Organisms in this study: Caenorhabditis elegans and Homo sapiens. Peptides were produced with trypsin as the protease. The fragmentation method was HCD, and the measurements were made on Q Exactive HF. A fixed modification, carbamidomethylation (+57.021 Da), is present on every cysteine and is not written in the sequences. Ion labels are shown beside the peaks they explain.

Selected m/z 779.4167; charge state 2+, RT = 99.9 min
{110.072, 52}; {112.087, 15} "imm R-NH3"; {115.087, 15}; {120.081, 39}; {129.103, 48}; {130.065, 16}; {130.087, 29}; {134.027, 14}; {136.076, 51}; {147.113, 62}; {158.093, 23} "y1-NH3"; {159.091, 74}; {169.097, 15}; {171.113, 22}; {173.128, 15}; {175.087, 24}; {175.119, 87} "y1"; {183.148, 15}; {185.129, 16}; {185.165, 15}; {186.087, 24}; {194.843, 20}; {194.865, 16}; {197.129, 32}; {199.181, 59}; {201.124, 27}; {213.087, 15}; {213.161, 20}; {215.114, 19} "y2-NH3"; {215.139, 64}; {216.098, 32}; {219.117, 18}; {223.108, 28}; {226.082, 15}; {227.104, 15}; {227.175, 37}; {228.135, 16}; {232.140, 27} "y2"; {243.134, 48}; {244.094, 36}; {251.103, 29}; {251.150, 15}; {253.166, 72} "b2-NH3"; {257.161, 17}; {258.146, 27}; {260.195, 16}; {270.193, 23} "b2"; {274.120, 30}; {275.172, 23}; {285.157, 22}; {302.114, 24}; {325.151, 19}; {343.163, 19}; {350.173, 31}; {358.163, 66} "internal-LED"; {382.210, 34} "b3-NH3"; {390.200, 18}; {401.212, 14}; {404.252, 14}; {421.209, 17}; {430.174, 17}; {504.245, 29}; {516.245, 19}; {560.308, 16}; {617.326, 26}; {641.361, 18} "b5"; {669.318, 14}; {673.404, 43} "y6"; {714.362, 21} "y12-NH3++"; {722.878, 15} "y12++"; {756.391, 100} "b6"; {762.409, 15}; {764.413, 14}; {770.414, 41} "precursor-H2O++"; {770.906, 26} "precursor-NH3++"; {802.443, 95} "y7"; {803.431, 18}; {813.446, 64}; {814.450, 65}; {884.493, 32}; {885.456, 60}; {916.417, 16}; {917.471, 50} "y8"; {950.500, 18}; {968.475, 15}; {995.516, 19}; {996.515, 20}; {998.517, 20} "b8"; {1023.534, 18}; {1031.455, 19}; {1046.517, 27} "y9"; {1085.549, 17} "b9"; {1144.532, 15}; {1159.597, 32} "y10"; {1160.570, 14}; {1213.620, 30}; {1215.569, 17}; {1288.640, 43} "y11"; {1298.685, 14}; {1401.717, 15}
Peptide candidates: {"IRELEDELSQIGR": "99%"}
PTMs: none
Elemental formula: C65H112N20O24
Monoisotopic mass: 1556.8158 Da
Share of listed intensity explained: 31%
Backbone bonds with an ion: 11 of 12
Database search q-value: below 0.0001
Protein: Rootletin-like coiled-coil domain-containing protein (lfi-1, A0A5E4LWV7)
Order not shown by the fragments: Q10-I11